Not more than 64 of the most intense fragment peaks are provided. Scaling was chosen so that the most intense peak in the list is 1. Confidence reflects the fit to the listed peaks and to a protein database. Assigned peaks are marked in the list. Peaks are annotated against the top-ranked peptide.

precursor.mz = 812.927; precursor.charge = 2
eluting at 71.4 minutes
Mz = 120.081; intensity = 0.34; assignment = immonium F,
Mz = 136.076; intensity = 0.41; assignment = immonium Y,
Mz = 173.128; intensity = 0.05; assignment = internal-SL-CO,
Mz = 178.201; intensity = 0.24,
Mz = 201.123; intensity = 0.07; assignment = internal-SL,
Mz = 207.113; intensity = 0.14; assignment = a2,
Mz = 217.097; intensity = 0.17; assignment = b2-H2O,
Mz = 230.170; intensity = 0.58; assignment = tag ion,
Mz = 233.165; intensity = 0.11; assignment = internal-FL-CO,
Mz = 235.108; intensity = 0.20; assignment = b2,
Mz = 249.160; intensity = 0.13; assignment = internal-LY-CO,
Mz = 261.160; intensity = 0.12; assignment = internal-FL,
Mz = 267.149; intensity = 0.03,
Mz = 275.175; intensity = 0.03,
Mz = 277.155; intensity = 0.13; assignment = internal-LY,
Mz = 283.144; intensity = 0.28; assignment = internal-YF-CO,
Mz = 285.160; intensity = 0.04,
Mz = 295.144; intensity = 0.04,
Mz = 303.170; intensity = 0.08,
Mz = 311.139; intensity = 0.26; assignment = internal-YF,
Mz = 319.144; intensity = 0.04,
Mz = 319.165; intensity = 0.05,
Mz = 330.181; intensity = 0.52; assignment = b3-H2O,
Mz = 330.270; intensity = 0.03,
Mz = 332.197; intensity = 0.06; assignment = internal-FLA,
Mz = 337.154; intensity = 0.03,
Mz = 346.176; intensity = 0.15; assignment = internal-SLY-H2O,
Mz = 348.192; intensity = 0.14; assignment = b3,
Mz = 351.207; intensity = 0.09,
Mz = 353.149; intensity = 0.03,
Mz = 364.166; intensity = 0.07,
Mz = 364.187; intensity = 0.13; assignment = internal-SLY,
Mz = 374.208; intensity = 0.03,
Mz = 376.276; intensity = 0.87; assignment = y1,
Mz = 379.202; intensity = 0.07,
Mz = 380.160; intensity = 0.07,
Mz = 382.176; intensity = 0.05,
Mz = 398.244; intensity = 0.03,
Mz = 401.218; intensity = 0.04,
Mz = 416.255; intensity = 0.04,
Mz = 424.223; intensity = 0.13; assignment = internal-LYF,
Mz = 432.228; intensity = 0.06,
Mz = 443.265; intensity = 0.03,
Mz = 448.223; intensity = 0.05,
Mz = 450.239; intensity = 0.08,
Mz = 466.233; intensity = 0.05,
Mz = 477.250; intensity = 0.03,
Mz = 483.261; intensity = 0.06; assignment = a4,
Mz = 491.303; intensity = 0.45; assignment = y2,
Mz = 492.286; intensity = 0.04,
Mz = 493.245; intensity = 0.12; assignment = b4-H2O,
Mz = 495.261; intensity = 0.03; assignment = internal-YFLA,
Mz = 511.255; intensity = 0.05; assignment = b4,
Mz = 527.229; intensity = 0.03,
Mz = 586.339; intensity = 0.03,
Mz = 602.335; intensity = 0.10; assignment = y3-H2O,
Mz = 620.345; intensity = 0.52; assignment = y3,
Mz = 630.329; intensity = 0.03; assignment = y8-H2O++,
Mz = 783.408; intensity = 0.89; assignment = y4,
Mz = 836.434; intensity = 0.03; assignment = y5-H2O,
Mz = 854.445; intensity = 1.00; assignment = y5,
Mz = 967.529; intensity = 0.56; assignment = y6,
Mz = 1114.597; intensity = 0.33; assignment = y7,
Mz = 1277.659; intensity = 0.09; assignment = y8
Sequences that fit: {"FSLYFLAYEDK[+229.1629]": "99%"}
Modifications: a TMT 6/10/11-plex tag on K11
Chemical formula: C77[13C]4H114N13[15N]O21
Intensity explained: 86%
Source protein: Lactoylglutathione lyase (Glo1, Q9CPU0)
Observed mass: 1623.839 Da

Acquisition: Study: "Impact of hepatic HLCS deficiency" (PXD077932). Species: Mus musculus. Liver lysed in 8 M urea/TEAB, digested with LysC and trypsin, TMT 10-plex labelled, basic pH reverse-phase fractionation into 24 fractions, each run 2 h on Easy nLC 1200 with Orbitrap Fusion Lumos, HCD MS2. Conditions of this sample: run type: fraction series; material: liver; genotype: Hlcs floxed; time: 24 h fasted; tmt mix: eGFP-injected control and iCre-injected Hlcs liver knockout; fraction: 8. The protease here was trypsin. The peptide ions were fragmented by HCD; the mass spectrometer was Orbitrap Fusion Lumos.